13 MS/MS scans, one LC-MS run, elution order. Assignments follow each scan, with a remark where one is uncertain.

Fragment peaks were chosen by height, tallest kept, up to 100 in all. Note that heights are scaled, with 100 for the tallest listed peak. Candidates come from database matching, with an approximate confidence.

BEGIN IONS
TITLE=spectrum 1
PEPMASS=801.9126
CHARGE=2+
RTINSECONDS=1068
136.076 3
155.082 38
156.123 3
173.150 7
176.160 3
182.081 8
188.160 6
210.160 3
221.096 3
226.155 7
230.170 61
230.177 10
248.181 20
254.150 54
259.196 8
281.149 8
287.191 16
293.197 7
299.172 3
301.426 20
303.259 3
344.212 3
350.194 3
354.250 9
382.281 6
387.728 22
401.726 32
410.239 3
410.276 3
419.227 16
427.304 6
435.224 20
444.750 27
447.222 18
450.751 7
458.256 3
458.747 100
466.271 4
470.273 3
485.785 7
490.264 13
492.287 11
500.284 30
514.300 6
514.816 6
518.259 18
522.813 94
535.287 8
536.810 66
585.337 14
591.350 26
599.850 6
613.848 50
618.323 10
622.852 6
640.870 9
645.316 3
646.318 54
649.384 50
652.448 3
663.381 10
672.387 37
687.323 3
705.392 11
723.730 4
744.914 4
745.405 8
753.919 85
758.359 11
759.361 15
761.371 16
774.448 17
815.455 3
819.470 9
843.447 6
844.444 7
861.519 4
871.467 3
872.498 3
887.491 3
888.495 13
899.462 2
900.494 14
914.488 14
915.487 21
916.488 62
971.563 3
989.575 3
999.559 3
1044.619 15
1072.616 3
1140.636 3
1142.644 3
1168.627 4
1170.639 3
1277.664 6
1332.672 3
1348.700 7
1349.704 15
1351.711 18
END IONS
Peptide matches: unassigned
Measured neutral mass: 1601.811 Da

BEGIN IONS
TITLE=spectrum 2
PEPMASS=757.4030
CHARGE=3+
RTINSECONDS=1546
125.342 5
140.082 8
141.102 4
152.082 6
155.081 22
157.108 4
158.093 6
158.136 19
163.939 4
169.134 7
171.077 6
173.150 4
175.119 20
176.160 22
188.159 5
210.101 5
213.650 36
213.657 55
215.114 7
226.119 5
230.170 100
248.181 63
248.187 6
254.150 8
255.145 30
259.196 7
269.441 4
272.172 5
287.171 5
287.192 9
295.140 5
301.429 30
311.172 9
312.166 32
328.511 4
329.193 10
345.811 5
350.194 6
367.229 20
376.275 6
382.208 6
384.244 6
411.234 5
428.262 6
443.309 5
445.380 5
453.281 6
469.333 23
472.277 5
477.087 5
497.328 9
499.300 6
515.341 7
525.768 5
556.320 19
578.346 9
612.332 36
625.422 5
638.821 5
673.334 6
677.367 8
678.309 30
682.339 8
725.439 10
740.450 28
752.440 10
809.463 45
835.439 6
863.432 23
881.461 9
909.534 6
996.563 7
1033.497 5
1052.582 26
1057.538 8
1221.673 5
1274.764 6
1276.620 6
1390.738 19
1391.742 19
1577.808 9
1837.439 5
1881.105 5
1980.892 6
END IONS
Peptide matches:
- [+229.1629]-HGNRGEP[+15.9949]GPAGSVGPVGAVGPR | 75%
Measured neutral mass: 2269.187 Da
Ions assigned: 157.108 y1-18; 158.093 y1-17; 175.119 y1; 226.119 internal GPA; 230.170 whole tag; 254.150 internal VGP; 255.145 y2-17; 272.172 y2; 311.172 internal GPVG; 312.166 y3-17; 329.193 y3; 367.229 b1; 411.234 y4-17; 428.262 y4; 499.300 y5; 525.768 b8(2+); 556.320 y6; 673.334 b12-17(2+); 677.367 b4-17; 752.440 y8; 809.463 y9; 863.432 b6-17; 1033.497 b8-17; 1052.582 y12; 1390.738 y16; 1391.742 y16 M+1

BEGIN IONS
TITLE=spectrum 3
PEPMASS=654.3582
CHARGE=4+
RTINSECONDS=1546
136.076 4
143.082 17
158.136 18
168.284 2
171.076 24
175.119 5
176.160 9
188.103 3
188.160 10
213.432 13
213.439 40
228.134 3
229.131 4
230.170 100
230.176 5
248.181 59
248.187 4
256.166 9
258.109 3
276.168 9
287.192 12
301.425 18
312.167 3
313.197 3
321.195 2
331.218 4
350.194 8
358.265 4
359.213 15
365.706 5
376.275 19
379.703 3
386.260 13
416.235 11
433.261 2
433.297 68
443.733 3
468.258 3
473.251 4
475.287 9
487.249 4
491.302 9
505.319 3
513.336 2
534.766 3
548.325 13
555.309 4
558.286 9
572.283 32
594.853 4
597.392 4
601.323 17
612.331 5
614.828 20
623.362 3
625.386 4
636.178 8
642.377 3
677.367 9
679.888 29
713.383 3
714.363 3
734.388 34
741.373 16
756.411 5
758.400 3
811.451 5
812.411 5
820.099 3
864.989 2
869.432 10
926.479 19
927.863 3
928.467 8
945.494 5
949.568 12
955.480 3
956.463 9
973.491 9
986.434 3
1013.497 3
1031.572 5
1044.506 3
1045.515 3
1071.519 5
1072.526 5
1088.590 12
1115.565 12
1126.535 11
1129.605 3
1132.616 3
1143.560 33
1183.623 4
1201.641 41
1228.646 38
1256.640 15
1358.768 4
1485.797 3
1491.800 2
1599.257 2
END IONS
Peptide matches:
- [+229.1629]-GERGEAGSP[+15.9949]GIP[+15.9949]GPK[+229.1629]GEDGK[+229.1629] | 75%
Measured neutral mass: 2613.404 Da
Ions assigned: 230.170 whole tag; 258.109 internal GEA; 287.192 b1; 358.265 y1-18; 376.275 y1; 379.703 b5(2+); 416.235 b2; 433.297 y2; 443.733 b7(2+); 487.249 b8(2+); 534.766 b9-18(2+); 548.325 y3; 555.309 b3-17; 572.283 b10(2+); 594.853 y7(2+); 612.331 b4-17; 623.362 y8(2+); 625.386 internal P[+15.9949]GPK[+229.1629]; 677.367 y4; 679.888 y9(2+); 734.388 y5; 741.373 b5-17; 756.411 internal PK[+229.1629]GED; 758.400 b5; 811.451 internal P[+15.9949]GPK[+229.1629]GE; 812.411 b6-17; 869.432 b7-17; 945.494 a8; 955.480 b8-18; 956.463 b8-17; 973.491 b8; 1115.565 a10; 1126.535 b10-17; 1143.560 b10; 1228.646 a11; 1256.640 b11; 1358.768 y9

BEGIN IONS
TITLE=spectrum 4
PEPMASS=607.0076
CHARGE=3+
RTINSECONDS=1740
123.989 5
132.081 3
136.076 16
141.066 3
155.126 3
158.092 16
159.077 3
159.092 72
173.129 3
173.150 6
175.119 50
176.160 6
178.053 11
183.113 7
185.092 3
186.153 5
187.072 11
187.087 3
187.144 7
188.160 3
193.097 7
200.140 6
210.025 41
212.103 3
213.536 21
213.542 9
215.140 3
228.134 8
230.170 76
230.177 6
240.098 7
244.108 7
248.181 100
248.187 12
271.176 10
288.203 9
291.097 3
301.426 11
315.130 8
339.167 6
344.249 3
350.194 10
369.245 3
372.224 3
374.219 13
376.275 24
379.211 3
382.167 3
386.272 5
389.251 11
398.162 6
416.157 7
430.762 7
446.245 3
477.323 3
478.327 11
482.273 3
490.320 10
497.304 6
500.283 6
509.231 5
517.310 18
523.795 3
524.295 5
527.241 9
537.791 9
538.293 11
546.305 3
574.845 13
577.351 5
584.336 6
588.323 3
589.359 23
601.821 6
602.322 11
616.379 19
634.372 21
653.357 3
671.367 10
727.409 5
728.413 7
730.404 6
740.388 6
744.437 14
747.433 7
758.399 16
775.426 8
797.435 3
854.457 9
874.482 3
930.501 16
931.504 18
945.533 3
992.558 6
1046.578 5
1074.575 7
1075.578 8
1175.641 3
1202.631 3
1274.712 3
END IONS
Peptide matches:
- [+229.1629]-RQSSSLGEQVQTLR at M+1 | 99%
Matched intensity: 39%
Backbone bonds with an ion: 10 of 13
Measured neutral mass: 1818.001 Da (M+1 peak)
Order taken from the database: Q2-S5
Ions assigned: 158.092 y1-17; 175.119 y1; 230.170 whole tag; 271.176 y2-17; 288.203 y2; 315.130 internal GEQ; 372.224 y3-17; 379.211 b5-18(2+); 386.272 b1; 389.251 y3; 497.304 b2-17; 500.283 y4-17; 517.310 y4; 537.791 b8(2+); 538.293 b8(2+) M+1; 584.336 b3-17; 601.821 b9(2+); 602.322 b9(2+) M+1; 616.379 y5; 671.367 b4-17; 727.409 y6-17; 728.413 y6-17 M+1; 744.437 y6; 747.433 a5; 758.399 b5-17; 775.426 b5; 930.501 y8; 931.504 y8 M+1; 945.533 b7; 1046.578 a8; 1074.575 b8; 1075.578 b8 M+1; 1202.631 b9

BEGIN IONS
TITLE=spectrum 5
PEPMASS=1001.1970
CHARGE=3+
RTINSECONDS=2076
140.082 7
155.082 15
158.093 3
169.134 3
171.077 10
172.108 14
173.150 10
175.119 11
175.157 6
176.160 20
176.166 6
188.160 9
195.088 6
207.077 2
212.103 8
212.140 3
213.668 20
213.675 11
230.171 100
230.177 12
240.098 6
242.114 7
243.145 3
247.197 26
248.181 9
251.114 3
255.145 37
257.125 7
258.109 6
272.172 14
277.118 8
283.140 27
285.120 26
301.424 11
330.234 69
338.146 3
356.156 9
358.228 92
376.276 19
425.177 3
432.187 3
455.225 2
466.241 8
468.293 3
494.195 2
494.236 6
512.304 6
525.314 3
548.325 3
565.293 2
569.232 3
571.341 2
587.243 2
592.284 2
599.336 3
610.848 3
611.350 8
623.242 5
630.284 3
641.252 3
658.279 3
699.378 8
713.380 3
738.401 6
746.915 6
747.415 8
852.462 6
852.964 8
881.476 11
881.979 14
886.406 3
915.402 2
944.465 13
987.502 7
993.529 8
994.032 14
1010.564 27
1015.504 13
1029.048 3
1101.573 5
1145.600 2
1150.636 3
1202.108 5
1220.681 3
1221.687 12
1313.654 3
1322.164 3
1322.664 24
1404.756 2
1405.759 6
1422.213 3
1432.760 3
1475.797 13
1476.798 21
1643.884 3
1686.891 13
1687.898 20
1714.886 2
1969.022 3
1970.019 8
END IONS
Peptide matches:
- [+229.1629]-QPGSNSGSAPGQPNPGTARPTLSSGPVPR at M+1 | 75%
- [+229.1629]-QPGSNSGSAPGQ[+0.9840]PNPGTARPTLSSGPVPR | 10%
Either deamidation, or the instrument picked a heavier isotope.
Measured neutral mass: 3000.569 Da (M+1 peak)
Ions assigned (first sequence): 158.093 y1-17; 175.119 y1; 230.171 whole tag; 242.114 internal PGS; 255.145 y2-17; 272.172 y2; 283.140 internal PGQ; 330.234 a1; 356.156 internal PGSN; 358.228 b1; 468.293 y4; 494.236 internal PGQPN; 512.304 b3; 525.314 y5; 571.341 a4; 599.336 b4; 699.378 y7; 713.380 b5; 738.401 y15-17(2+); 746.915 y15(2+); 747.415 y15(2+) M+1; 852.462 y17(2+); 852.964 y17(2+) M+1; 944.465 b8; 987.502 a9; 993.529 y20(2+); 994.032 y20(2+) M+1; 1010.564 y10; 1015.504 b9; 1029.048 y21(2+); 1220.681 y12-17; 1221.687 y12-17 M+1; 1313.654 y28-17(2+); 1322.164 y28(2+); 1322.664 y28(2+) M+1; 1475.797 y15-17; 1476.798 y15-17 M+1; 1686.891 y17-17; 1687.898 y17-17 M+1; 1969.022 y20-17; 1970.019 y20-17 M+1

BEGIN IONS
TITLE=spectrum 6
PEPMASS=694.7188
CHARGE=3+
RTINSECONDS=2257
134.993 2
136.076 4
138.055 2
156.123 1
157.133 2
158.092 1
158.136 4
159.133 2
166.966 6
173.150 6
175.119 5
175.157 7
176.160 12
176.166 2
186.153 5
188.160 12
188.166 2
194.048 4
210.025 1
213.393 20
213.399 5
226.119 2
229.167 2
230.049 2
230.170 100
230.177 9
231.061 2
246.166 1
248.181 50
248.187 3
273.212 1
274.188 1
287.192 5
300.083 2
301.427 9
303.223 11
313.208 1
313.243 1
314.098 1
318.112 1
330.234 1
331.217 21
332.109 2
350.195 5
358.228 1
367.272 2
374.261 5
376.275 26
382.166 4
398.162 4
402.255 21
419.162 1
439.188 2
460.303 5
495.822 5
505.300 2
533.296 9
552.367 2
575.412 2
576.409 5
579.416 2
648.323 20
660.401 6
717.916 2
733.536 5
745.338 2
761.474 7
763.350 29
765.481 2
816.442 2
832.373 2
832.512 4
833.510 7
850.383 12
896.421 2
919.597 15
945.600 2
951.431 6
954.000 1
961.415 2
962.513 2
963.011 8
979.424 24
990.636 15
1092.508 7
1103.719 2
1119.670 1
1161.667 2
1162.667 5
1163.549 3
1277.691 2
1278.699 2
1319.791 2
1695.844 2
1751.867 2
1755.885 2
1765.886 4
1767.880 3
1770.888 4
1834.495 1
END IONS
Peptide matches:
- [+229.1629]-TAMDN[+0.9840]SEIAGEK[+229.1629]K[+229.1629] | 99%
Error: +3.0 ppm
Matched intensity: 56%
Backbone bonds with an ion: 11 of 12
Measured neutral mass: 2081.135 Da
Order taken from the database: G10-E11
Ions assigned: 230.170 whole tag; 303.223 a1; 314.098 internal N[+0.9840]SE-18; 318.112 internal AMD; 331.217 b1; 332.109 internal N[+0.9840]SE; 367.272 y2(2+); 374.261 a2; 376.275 y1; 402.255 b2; 460.303 y4(2+); 495.822 y5(2+); 505.300 a3; 533.296 b3; 552.367 y6(2+); 648.323 b4; 660.401 y8(2+); 717.916 y9(2+); 733.536 y2; 745.338 b5-18; 763.350 b5; 832.373 b6-18; 850.383 b6; 919.597 y4; 951.431 a7; 961.415 b7-18; 979.424 b7; 990.636 y5; 1092.508 b8; 1103.719 y6; 1163.549 b9; 1319.791 y8

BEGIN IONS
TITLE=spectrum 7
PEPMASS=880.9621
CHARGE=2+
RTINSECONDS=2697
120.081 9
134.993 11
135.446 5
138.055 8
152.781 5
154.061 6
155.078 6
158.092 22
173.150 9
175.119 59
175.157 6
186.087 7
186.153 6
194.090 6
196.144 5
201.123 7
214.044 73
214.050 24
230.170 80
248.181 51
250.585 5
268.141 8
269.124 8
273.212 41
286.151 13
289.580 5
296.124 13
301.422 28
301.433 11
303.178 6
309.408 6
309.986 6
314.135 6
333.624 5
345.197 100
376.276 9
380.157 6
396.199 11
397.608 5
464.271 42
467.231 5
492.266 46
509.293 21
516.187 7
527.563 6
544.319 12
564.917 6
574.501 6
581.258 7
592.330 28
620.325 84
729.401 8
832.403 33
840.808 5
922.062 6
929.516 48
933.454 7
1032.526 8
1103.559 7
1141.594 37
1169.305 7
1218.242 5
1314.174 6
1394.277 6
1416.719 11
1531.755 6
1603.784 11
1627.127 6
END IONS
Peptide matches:
- [+229.1629]-DFQPDTVANIQQR | 99%
Error: +2.3 ppm
Matched intensity: 58%
Backbone bonds with an ion: 10 of 12
Measured neutral mass: 1759.910 Da
Order taken from the database: P4-D5, I10-Q11
Ions assigned: 120.081 Imm-F; 158.092 y1-17; 175.119 y1; 186.087 internal AN; 201.123 internal TV; 230.170 whole tag; 286.151 y2-17; 296.124 internal PDT-18; 303.178 y2; 314.135 internal PDT; 345.197 b1; 464.271 a2; 492.266 b2; 544.319 y4; 592.330 a3; 620.325 b3; 729.401 y6; 832.403 b5; 929.516 y8; 933.454 b6; 1032.526 b7; 1103.559 b8; 1141.594 y10; 1416.719 y12

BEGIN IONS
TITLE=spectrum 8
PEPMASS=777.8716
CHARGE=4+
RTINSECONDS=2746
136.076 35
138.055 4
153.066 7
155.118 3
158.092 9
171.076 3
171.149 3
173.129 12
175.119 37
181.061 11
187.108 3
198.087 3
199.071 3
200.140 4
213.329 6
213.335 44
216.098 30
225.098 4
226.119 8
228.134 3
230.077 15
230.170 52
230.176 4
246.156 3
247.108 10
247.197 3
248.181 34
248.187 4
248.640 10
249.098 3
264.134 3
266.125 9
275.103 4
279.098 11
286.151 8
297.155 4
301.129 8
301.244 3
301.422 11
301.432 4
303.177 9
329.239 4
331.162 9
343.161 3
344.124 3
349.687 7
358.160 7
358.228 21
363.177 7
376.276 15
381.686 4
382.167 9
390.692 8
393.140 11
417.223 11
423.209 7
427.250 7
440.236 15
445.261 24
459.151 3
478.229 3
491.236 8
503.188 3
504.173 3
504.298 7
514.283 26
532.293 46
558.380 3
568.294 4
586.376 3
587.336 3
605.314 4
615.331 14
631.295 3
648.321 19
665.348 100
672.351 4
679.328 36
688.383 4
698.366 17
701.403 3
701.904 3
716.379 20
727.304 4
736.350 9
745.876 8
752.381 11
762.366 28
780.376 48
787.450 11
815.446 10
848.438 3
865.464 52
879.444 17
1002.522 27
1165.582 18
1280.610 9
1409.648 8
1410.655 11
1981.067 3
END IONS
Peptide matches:
- [+229.1629]-QSSM[+15.9949]TVVSQYDNLEDYHSLPQHQR at M+1 | 60%
- [+229.1629]-QSSM[+15.9949]TVVSQYDN[+0.9840]LEDYHSLPQHQR | 35%
Either deamidation, or the instrument picked a heavier isotope.
Measured neutral mass: 3107.457 Da (M+1 peak)
Ions assigned (first sequence): 136.076 Imm-Y; 158.092 y1-17; 175.119 y1; 187.108 internal VS; 198.087 internal SQ-18; 200.140 internal NL-28; 216.098 internal SQ; 225.098 internal HS; 226.119 internal PQ; 228.134 internal NL; 230.077 internal DN; 230.170 whole tag; 266.125 internal QH; 279.098 internal YD; 286.151 y2-17; 301.129 internal YH; 303.177 y2; 343.161 internal DNL; 358.160 internal LED; 358.228 b1; 363.177 internal PQH; 393.140 internal YDN; 423.209 y3-17; 427.250 b2-18; 440.236 y3; 445.261 b2; 478.229 internal VSQY; 491.236 internal PQHQ; 503.188 internal DYHS; 504.298 a3; 514.283 b3-18; 532.293 b3; 568.294 y4; 615.331 b4-64; 648.321 y5-17; 665.348 y5; 679.328 b4; 716.379 b5-64; 752.381 a5; 762.366 b5-18; 780.376 b5; 815.446 b6-64; 848.438 y7-17; 865.464 y7; 879.444 b6; 1002.522 y8; 1165.582 y9; 1280.610 y10; 1409.648 y11; 1410.655 y11 M+1

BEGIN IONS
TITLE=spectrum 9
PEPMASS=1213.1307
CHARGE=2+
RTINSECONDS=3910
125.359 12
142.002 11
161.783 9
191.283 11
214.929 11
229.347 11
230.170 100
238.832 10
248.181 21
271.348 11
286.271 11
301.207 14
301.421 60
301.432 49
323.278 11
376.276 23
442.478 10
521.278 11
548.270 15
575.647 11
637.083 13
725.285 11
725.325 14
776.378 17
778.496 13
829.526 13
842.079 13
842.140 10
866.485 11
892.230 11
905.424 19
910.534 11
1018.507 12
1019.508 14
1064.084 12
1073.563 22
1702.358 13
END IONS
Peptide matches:
- [+229.1629]-AC[+57.0215]SVEELYAVPPDADTTK[+229.1629] at M+1 | 90%
Matched intensity: 36%
Backbone bonds with an ion: 7 of 17
Measured neutral mass: 2424.247 Da (M+1 peak)
Order taken from the database: C2-S3, V4-E5, Y8-V10, P11-T17
Ions assigned: 230.170 whole tag; 301.207 b1; 376.276 y1; 548.270 b3; 776.378 b5; 905.424 b6; 1018.507 b7; 1019.508 b7 M+1; 1073.563 y8

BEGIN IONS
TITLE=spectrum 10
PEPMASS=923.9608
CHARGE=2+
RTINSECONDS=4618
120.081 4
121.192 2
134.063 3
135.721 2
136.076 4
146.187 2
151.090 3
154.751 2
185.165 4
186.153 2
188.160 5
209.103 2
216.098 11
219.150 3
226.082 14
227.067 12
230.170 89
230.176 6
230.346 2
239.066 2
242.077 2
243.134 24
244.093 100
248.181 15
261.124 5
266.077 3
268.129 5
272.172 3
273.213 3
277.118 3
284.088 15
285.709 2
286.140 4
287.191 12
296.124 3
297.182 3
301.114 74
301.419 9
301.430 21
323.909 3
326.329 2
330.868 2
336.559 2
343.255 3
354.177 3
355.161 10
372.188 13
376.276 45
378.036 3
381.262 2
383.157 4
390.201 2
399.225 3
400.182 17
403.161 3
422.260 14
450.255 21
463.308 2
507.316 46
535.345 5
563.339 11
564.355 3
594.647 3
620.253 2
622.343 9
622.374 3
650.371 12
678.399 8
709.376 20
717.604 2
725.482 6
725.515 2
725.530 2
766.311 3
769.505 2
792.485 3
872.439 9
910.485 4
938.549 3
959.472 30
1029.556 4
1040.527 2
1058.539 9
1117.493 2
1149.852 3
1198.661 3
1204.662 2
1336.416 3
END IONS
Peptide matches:
- NEGVIEFVSYSDMK[+229.1629] | 99%
Error: +2.6 ppm
Matched intensity: 67%
Backbone bonds with an ion: 10 of 13
Measured neutral mass: 1845.907 Da
Order taken from the database: N1-E2, I5-F7
Ions assigned: 120.081 Imm-F; 136.076 Imm-Y; 216.098 a2; 226.082 b2-18; 227.067 b2-17; 230.170 whole tag; 243.134 internal IE; 244.093 b2; 268.129 internal EGV-18; 277.118 internal EF; 284.088 b3-17; 286.140 internal EGV; 301.114 b3; 372.188 a4; 376.276 y1; 383.157 b4-17; 390.201 internal IEF; 399.225 internal EGVI; 400.182 b4; 507.316 y2; 622.343 y3; 709.376 y4; 872.439 y5; 959.472 y6; 1040.527 y7-18; 1058.539 y7

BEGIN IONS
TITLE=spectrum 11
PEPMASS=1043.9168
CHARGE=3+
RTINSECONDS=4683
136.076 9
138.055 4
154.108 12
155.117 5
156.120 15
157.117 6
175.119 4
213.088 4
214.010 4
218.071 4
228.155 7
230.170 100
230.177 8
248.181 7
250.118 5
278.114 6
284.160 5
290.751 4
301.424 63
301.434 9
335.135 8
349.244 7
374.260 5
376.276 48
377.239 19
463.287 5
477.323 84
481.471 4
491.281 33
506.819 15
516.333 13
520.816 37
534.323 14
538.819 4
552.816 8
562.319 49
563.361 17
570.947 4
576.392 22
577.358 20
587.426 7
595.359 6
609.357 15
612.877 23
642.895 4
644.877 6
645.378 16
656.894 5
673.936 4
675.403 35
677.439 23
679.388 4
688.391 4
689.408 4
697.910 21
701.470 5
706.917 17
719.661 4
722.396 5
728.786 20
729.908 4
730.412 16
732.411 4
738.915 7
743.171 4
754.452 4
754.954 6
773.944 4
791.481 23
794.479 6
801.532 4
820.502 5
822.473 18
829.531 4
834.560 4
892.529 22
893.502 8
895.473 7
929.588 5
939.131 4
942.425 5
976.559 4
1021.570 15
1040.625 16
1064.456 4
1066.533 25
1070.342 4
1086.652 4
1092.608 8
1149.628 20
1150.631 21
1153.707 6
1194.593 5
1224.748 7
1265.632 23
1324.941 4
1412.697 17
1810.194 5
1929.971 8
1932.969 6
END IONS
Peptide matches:
- [+229.1629]-K[+229.1629]NQM[+15.9949]QIASTLLNYGAETNTVTK[+229.1629] at M+1 | 95%
Matched intensity: 41%
Backbone bonds with an ion: 18 of 21
Measured neutral mass: 3128.729 Da (M+1 peak)
Order taken from the database: L10-Y13
Ions assigned: 136.076 Imm-Y; 230.170 whole tag; 335.135 internal NYG; 376.276 y1; 477.323 y2; 552.816 b5(2+); 576.392 y3; 587.426 b1; 609.357 b6(2+); 644.877 b7(2+); 645.378 b7(2+) M+1; 677.439 y4; 679.388 b8-18(2+); 688.391 b8(2+); 701.470 b2; 729.908 b9-18(2+); 730.412 b9-18(2+) M+1; 738.915 b9(2+); 791.481 y5; 801.532 a3; 829.531 b3; 892.529 y6; 976.559 b4; 1021.570 y7; 1040.625 b5-64; 1092.608 y8; 1149.628 y9; 1150.631 y9 M+1; 1153.707 b6-64; 1224.748 b7-64

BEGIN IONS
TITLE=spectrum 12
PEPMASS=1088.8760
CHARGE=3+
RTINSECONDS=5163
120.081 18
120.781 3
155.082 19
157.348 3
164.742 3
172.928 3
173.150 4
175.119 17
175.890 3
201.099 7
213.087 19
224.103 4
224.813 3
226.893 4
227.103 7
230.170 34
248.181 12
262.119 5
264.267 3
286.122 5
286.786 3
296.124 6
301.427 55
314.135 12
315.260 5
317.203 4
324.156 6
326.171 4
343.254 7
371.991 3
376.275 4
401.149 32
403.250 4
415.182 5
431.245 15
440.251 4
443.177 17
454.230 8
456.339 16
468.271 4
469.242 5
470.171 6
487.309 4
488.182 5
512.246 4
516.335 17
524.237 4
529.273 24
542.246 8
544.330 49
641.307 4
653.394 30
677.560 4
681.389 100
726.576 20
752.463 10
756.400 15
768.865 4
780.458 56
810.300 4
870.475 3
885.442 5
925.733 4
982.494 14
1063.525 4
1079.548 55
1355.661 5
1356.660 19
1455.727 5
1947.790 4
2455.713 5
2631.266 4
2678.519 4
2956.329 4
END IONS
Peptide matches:
- [+229.1629]-SNLHVPGMDSVPDTEVFEPPEVQPGAER at M+2 | 90%
Matched intensity: 71%
Backbone bonds with an ion: 12 of 27
Measured neutral mass: 3263.606 Da (M+2 peak)
Order taken from the database: P6-V16, F17-E18, V22-Q23, P24-E27
Ions assigned: 120.081 Imm-F; 155.082 internal PG; 175.119 y1; 213.087 internal PD; 227.103 internal EP; 230.170 whole tag; 286.122 internal PGM; 296.124 internal PDT-18; 314.135 internal PDT; 317.203 b1; 324.156 internal EPP; 326.171 internal PEV; 401.149 internal PGMD; 403.250 a2; 431.245 b2; 443.177 internal PDTE; 454.230 internal PEVQ; 488.182 internal PGMDS; 512.246 y5-17; 516.335 a3; 529.273 y5; 542.246 internal PDTEV; 544.330 b3; 653.394 a4; 681.389 b4; 752.463 a5; 756.400 y7; 780.458 b5; 885.442 y8; 982.494 y9; 1079.548 y10; 1355.661 y12; 1356.660 y12 M+1

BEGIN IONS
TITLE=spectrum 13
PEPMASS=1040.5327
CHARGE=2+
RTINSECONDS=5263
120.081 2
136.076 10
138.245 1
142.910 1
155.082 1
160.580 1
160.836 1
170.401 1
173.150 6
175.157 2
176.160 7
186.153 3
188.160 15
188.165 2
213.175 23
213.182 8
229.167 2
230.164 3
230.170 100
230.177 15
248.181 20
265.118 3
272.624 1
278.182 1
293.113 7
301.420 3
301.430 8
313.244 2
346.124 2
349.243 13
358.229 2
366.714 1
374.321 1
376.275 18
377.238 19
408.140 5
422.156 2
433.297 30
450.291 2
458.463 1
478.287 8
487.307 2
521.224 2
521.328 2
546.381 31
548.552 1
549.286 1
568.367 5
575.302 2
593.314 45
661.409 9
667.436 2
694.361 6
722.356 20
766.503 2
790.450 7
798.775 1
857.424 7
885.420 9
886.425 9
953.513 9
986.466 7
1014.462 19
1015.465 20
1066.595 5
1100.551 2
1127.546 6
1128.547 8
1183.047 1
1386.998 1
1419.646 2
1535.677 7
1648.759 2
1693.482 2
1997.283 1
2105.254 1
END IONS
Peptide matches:
- [+229.1629]-FTDEYQ[+0.9840]LYEDIGK[+229.1629] | 99%
Error: +2.6 ppm
Matched intensity: 71%
Backbone bonds with an ion: 12 of 12
Measured neutral mass: 2079.051 Da
Order taken from the database: none
Ions assigned: 120.081 Imm-F; 136.076 Imm-Y; 230.170 whole tag; 265.118 internal EY-28; 293.113 internal EY; 346.124 internal TDE; 349.243 a1; 376.275 y1; 377.238 b1; 408.140 internal DEY; 422.156 internal EYQ[+0.9840]; 433.297 y2; 450.291 a2; 478.287 b2; 521.224 internal LYED; 546.381 y3; 575.302 b3-18; 593.314 b3; 661.409 y4; 694.361 a4; 722.356 b4; 790.450 y5; 857.424 a5; 885.420 b5; 886.425 b5 M+1; 953.513 y6; 986.466 a6; 1014.462 b6; 1015.465 b6 M+1; 1066.595 y7; 1127.546 b7; 1419.646 b9

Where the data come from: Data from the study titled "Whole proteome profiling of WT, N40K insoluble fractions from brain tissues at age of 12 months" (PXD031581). The sample originates from Mus musculus. Experimental condition: run type: fraction series; material: hippocampus; time: 12 months of age; extract: RIPA-insoluble fraction (8 M urea, 2% SDS); tmt mix: wild type and N40K transgenic; fraction: 32. The proteins were cleaved with trypsin. Acquisition details: instrument Q Exactive HF, fragmentation HCD.